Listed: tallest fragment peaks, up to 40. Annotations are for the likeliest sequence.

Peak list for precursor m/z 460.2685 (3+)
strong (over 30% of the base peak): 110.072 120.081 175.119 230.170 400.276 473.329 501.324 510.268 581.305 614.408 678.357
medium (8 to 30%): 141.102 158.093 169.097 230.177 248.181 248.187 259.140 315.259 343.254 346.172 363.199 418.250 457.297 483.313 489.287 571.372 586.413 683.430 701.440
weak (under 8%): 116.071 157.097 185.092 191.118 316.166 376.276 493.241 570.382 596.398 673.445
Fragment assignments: 175.12 (y1+), 363.20 (y3+), 510.27 (y4+), 581.31 (y5+), 678.36 (y6+), 343.25 (b1+), 400.28 (b2+), 501.32 (b3+), 614.41 (b4+), 701.44 (b5+), 158.09 (y1-NH3+), 259.14 (y2-NH3+), 346.17 (y3-NH3+), 493.24 (y4-NH3+), 483.31 (b3-H2O+), 596.40 (b4-H2O+), 683.43 (b5-H2O+), 315.26 (a1+), 473.33 (a3+), 586.41 (a4+), 673.45 (a5+), 141.10 (int(PA-CO)), 157.10 (int(SP-CO)), 169.10 (int(PA)), 185.09 (int(SP)), 316.17 (int(PAF)), 120.08 (immonium F), 230.17 (cleaved tag)
Potential peptides: {"[TMT6plex]-LGTLSPAFSTR": "very high, 99%"}
Calculated mass: 1377.7819 Da; Mass error: +1.3 ppm; Bond coverage: 9 of 10; From protein: Staphylococcal nuclease domain-containing protein 1 (SND1, Q7KZF4)

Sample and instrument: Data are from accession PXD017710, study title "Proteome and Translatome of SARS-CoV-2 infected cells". The sample originates from Homo sapiens. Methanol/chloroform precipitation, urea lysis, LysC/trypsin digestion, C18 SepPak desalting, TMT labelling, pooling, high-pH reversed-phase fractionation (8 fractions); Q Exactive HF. Sample details: run type: fraction series; material: cells; fraction: 8. The proteins had been digested by trypsin. How were the spectra acquired? On Q Exactive HF, using HCD.